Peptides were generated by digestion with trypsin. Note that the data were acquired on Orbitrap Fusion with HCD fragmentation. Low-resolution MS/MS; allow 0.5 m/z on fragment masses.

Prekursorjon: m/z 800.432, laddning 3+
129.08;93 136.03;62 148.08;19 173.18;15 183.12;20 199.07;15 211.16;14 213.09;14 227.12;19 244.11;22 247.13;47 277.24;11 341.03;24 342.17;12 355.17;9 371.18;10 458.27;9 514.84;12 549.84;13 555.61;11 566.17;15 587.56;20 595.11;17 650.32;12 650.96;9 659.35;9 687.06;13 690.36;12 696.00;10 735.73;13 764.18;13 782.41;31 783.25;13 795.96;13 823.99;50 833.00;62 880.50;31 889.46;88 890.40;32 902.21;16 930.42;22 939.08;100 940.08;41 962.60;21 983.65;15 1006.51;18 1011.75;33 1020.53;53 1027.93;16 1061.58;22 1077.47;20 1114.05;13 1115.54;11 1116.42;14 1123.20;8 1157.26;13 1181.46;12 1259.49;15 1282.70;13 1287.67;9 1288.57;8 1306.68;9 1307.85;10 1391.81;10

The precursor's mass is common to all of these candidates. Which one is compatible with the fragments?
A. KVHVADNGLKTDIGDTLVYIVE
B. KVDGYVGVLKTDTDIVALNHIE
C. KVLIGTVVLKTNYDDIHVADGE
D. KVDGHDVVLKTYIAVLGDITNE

A, KVHVADNGLKTDIGDTLVYIVE. b and y ions matched in the spectrum: 14 for A, 2 for B, 3 for C and 2 for D.

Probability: 0.99
Identified fragments: 939.08 is b(18)^2 | 889.46 is b(17)^2 | 833.00 is b(16)^2 | 136.03 is imm(Y) | 1020.53 is b(19)^2 | 823.99 is b(16)-H2O^2 | 247.13 is y(2) | 1011.75 is b(19)-H2O^2 | 782.41 is b(15)^2 | 880.50 is b(17)-H2O^2 | 183.12 is b(3)^2 | 1077.47 is b(20)^2 or y(20)-H2O^2 | 148.08 is y(1) | 211.16 is b(2)-NH3 | 650.32 is b(6) | 1391.81 is b(13)